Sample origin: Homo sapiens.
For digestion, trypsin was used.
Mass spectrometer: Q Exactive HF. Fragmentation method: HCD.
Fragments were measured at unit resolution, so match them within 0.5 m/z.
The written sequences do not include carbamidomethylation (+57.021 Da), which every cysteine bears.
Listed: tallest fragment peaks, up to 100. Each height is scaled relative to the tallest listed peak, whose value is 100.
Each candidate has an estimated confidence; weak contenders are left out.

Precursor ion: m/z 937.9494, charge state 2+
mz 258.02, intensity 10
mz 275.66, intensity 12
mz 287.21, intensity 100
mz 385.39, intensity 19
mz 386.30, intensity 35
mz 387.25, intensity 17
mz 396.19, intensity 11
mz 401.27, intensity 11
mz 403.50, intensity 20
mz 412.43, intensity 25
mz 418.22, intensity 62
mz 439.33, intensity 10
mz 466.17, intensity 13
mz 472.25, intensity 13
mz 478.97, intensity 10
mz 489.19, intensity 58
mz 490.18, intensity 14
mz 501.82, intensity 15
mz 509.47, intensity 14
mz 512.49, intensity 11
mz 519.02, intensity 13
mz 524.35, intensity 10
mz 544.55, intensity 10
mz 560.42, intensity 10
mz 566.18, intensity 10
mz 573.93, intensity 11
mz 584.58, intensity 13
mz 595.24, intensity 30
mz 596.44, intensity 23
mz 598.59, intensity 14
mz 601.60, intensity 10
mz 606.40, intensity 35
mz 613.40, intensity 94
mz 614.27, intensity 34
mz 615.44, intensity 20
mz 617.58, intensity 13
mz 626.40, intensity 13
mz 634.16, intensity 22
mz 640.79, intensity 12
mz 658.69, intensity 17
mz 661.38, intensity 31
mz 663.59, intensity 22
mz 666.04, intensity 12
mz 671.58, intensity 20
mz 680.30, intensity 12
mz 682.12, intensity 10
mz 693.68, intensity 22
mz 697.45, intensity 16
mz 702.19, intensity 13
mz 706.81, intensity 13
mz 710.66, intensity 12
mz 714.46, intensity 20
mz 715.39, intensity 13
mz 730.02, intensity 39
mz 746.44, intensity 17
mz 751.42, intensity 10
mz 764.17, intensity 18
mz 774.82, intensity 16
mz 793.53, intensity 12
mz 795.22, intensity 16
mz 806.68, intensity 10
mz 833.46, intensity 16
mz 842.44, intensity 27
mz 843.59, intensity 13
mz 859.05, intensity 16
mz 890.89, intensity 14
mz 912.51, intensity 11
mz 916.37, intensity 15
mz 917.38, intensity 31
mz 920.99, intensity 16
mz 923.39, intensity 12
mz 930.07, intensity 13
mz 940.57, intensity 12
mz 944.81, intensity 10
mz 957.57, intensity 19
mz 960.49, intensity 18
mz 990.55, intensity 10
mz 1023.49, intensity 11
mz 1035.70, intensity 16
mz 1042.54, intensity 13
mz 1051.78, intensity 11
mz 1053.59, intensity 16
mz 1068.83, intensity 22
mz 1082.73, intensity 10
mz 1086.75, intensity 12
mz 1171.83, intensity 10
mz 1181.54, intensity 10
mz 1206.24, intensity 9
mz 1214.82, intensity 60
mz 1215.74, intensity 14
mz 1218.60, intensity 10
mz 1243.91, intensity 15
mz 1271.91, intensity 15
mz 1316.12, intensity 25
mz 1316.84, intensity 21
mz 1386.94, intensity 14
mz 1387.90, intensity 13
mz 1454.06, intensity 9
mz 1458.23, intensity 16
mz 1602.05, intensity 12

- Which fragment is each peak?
  403.50 [y3 +QQK] | 613.40 [y5 +PL] | 714.46 [y6 +T] | 842.44 [y7 +K] | 957.57 [y8 +D] | 1214.82 [y10 +EQ] | 658.69 [y11++ +T] | 1386.94 [y12 +A] | 795.22 [y14++ +MA] | 859.05 [y15++ +Q] | 287.21 [b2 +(carb)-DQ] | 418.22 [b3 +M] | 489.19 [b4 +A] | 560.42 [b5 +A] | 661.38 [b6 +T] | 385.39 [y3-H2O] | 386.30 [y3-NH3] | 697.45 [y6-NH3] | 940.57 [y8-NH3] | 401.27 [b3-NH3] | 472.25 [b4-NH3] | 490.18 [b4 isotope] | 614.27 [y5 isotope] | 843.59 [y7 isotope] | 1215.74 [y10 isotope] | 1387.90 [y12 isotope]

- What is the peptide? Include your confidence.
  1. (carb)-DQMAATEQDKTPLQQK	90%

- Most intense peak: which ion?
  The annotation at m/z 287.21 is b2, which stands for the first 2 residues (DQ), charge 1+.

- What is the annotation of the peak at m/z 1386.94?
  The identity of the m/z 1386.94 peak is y12: the last 12 residues (ATEQDKTPLQQK), charge 1+.